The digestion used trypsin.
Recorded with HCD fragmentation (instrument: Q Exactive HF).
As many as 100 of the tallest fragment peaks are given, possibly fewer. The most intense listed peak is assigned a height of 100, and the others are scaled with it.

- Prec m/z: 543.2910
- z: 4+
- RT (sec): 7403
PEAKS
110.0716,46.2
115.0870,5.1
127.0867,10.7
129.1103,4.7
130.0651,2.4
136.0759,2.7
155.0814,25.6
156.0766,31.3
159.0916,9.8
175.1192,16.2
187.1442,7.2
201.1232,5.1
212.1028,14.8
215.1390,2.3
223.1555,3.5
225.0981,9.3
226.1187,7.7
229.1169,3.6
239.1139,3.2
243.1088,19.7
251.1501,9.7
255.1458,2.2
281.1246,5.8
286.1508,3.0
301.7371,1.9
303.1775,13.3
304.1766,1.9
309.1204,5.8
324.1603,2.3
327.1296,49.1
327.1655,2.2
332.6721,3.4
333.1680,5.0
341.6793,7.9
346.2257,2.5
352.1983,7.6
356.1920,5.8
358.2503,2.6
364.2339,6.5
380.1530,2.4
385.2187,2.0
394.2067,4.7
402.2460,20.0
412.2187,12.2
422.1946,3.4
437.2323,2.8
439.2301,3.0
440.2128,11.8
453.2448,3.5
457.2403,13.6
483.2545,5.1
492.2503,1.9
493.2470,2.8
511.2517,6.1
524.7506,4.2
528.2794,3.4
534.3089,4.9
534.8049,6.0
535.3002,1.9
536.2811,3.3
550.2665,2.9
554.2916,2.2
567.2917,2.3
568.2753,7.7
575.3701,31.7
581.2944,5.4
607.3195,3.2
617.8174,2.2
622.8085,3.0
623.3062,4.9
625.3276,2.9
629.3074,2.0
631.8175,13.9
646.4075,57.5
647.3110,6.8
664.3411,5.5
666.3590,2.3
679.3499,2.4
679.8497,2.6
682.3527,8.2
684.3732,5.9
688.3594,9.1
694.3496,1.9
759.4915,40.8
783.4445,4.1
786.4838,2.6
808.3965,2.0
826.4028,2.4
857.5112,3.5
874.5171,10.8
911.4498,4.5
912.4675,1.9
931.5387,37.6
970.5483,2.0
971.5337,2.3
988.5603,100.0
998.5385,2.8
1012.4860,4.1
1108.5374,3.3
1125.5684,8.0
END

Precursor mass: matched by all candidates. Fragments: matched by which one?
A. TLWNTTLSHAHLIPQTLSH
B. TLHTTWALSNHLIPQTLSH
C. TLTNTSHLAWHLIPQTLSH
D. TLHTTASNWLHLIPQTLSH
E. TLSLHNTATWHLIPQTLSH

D
b and y ions that find a matching peak: 10 for A, 13 for B, 10 for C, 16 for D and 11 for E.

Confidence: near certain
Peaks accounted for:
  110.0716 imm. H
  156.0766 y1
  159.0916 imm. W
  187.1442 a2
  215.1390 b2
  225.0981 y2-H2O
  243.1088 y2
  327.1655 internal PQT
  332.6721 y6-H2O 2+
  333.1680 y6-NH3 2+
  341.6793 y6 2+
  352.1983 b3
  356.1920 y3
  364.2339 internal LHL
  437.2323 internal WLH
  439.2301 y4-H2O
  453.2448 b4
  457.2403 y4
  536.2811 b5-H2O
  554.2916 b5
  567.2917 y5-H2O
  568.2753 y5-NH3
  607.3195 b6-H2O
  622.8085 b11-H2O 2+
  623.3062 b11-NH3 2+
  625.3276 b6
  631.8175 b11 2+
  664.3411 y6-H2O
  679.3499 b12-H2O 2+
  679.8497 b12-NH3 2+
  682.3527 y6
  688.3594 b12 2+
  694.3496 b7-H2O
  808.3965 b8-H2O
  826.4028 b8
  1012.4860 b9
  1108.5374 b10-NH3
  1125.5684 b10